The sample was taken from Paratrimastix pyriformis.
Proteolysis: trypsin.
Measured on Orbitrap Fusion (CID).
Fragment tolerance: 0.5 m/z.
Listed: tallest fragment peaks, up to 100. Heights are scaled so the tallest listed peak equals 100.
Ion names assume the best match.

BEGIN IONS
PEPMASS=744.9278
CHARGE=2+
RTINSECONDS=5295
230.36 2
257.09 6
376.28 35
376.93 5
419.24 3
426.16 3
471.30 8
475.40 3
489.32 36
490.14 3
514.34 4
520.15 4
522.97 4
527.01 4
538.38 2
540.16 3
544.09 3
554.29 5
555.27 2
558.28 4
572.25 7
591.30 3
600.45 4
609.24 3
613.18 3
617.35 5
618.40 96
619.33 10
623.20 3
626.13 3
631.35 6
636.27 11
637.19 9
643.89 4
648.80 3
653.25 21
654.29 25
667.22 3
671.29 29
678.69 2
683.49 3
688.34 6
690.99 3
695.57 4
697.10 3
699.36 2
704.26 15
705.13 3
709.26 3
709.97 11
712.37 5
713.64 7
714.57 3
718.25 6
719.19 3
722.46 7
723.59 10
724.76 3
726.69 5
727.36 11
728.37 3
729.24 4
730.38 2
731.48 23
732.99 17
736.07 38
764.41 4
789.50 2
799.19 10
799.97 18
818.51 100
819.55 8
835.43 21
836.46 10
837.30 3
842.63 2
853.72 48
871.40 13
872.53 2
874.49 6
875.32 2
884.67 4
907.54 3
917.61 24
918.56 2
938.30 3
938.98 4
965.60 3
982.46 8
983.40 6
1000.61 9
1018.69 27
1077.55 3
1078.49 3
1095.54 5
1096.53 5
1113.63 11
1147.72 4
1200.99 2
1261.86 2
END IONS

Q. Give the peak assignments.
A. {"y5": 818.51, "y3": 618.40, "precursor-H2O 2+": 736.07, "y2": 489.32, "y1": 376.28, "b6": 671.29, "y7": 1018.69, "b6-NH3": 654.29, "y6": 917.61, "y4": 731.48, "b6-H2O": 653.25, "b8": 871.40, "b10": 1113.63, "y3 13C": 619.33, "y7-H2O or b9": 1000.61, "y5 13C": 819.55, "b9-H2O": 982.46, "b4 or y2-H2O": 471.30, "b5": 572.25, "b10-NH3": 1096.53, "b10-H2O": 1095.54, "b5-H2O": 554.29, "y8": 1147.72, "y3-H2O": 600.45, "y2 13C": 490.14, "b8 13C": 872.53, "y6 13C": 918.56}

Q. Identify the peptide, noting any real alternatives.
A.
1) LNNETVSIELK(+229.16), secure, 99%

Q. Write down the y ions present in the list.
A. y1, y2, y3, y4, y5, y6, y7 and y8.

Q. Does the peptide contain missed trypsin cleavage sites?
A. None.